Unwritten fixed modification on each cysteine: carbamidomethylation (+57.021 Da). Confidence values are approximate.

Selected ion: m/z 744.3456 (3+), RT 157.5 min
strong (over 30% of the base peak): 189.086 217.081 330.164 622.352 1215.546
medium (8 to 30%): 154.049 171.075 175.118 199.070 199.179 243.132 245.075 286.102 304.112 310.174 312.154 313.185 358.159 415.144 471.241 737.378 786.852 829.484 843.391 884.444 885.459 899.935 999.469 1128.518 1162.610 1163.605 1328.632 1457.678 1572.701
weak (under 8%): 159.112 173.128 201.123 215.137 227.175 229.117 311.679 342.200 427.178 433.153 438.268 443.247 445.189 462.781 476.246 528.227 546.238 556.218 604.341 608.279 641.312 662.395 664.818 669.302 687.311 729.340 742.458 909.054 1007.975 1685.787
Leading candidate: SESELIDELSEDFDPSKYK, 99%
Modified residues: none
Monoisotopic mass: 2230.0165 Da
Measured neutral mass: 2230.015 Da
Residues whose order the peaks leave open: S1-E2, P15-S16, Y18-K19
What each peak is:
m/z 173.128: internal-LS-CO
m/z 189.086: a2
m/z 199.070: b2-H2O
m/z 199.179: internal-LI-CO
m/z 201.123: internal-LS
m/z 215.137: internal-EL-CO
m/z 217.081: b2
m/z 227.175: internal-LI
m/z 229.117: internal-ID
m/z 243.132: internal-EL
m/z 245.075: internal-DE
m/z 286.102: b3-H2O
m/z 304.112: b3
m/z 310.174: y2
m/z 311.679: y5^2
m/z 312.154: internal-SEL-H2O
m/z 313.185: internal-PSK
m/z 330.164: internal-SEL
m/z 342.200: internal-LID
m/z 358.159: internal-IDE
m/z 415.144: b4-H2O
m/z 433.153: b4
m/z 438.268: y3
m/z 443.247: internal-SELI
m/z 445.189: internal-DELS
m/z 471.241: internal-ELID
m/z 476.246: internal-PSKY
m/z 528.227: b5-H2O
m/z 546.238: b5
m/z 604.341: y5-H2O
m/z 608.279: y10^2
m/z 622.352: y5
m/z 641.312: b6-H2O
m/z 664.818: y11^2
m/z 729.340: y12^2
m/z 737.378: y6
m/z 786.852: y13^2
m/z 843.391: y14^2
m/z 884.444: y7
m/z 899.935: y15^2
m/z 999.469: y8
m/z 1007.975: y17^2
m/z 1128.518: y9
m/z 1215.546: y10
m/z 1328.632: y11
m/z 1457.678: y12
m/z 1572.701: y13
m/z 1685.787: y14

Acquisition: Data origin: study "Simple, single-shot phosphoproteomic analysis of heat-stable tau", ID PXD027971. The study covers Macaca mulatta and Rattus norvegicus. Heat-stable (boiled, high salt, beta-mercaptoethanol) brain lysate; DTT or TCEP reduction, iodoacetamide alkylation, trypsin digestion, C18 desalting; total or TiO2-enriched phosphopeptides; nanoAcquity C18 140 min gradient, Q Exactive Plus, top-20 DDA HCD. Experimental condition: material: dorsolateral prefrontal cortex; time: 25.3 years of age; age group: aged; extract: heat-stable fraction, total lysate (unenriched). Protease for the digest: trypsin.